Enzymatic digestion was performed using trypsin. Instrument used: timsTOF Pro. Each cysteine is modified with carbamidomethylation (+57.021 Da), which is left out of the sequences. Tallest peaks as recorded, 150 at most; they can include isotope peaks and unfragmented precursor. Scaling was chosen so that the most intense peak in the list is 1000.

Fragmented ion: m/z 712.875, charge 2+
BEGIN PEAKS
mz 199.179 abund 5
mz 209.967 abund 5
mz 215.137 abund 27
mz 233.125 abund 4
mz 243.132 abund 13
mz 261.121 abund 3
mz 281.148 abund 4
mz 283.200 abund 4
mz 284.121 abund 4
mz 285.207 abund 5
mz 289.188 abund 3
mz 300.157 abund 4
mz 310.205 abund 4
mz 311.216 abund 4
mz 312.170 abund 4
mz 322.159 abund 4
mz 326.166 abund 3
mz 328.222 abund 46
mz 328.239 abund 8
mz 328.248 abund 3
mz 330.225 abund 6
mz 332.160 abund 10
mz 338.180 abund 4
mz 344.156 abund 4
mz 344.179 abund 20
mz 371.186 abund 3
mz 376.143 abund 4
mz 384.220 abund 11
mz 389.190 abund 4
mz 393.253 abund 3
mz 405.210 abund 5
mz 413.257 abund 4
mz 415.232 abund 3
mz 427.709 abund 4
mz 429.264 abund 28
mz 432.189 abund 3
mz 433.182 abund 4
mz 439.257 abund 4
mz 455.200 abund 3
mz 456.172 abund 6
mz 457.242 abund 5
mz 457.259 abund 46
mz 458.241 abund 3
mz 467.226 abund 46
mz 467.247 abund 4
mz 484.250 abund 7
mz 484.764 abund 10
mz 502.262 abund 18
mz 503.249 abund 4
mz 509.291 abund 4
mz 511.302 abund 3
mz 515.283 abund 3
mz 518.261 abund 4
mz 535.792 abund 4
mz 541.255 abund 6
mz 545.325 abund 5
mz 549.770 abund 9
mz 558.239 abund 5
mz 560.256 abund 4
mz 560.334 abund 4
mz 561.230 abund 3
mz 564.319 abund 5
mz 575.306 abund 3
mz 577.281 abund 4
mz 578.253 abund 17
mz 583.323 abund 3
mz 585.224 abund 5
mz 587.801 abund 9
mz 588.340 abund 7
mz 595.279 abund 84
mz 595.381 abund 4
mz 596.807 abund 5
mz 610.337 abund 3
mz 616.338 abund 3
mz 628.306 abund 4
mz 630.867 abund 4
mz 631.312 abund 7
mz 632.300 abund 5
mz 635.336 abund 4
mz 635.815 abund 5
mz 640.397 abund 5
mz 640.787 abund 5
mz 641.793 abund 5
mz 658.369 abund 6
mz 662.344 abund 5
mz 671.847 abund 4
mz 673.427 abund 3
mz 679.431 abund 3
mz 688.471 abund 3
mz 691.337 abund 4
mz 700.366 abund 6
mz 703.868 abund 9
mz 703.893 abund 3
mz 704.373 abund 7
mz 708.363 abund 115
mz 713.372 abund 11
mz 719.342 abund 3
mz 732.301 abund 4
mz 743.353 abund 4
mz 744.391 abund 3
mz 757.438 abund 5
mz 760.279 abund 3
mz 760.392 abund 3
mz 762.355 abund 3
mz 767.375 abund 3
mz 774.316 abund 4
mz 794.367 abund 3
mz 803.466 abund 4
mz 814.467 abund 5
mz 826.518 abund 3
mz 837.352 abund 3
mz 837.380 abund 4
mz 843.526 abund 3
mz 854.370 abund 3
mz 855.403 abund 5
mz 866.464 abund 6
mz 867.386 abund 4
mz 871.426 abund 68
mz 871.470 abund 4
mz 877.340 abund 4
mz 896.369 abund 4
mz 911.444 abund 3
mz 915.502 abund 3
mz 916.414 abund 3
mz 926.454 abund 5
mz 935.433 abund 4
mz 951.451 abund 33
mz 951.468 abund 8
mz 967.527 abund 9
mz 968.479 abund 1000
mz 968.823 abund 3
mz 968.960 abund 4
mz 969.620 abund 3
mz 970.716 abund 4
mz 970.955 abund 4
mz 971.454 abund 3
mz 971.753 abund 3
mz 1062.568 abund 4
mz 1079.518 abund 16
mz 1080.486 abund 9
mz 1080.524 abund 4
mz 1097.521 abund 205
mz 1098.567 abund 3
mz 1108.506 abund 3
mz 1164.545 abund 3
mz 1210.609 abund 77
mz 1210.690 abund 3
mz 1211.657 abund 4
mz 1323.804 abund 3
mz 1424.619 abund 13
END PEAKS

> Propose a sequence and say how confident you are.
TLLEPYIQEYR (0.99)

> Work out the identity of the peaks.
968.479,y7
1097.521,y8
708.363,y5
595.279,y4
1210.609,y9
871.426,y6
457.259,b4
328.222,b3
467.226,y3
951.451,y7-NH3
215.137,b2
502.262,internal PYIQ
578.253,y4-NH3
1079.518,y8-H2O
243.132,internal LE
1080.486,y8-NH3
703.868,precursor-H2O^2
704.373,precursor-H2O^2 M+1
662.344,y10^2
596.807,y9-H2O^2
405.210,internal YIQ
427.709,y6-NH3^2
338.180,y2
503.249,internal LEPY
439.257,b4-H2O
691.337,y5-NH3
233.125,internal PY-CO
1080.524,y8-H2O M+1
794.367,internal PYIQEY
261.121,internal PY

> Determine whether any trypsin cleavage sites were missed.
Zero missed sites.

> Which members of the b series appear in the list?
b2, b3 and b4.

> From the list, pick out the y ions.
y2, y3, y4, y5, y6, y7, y8, y9 and y10.

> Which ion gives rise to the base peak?
The peak at m/z 968.479 is the ion y7, which here means the last 7 residues (PYIQEYR), charge 1+.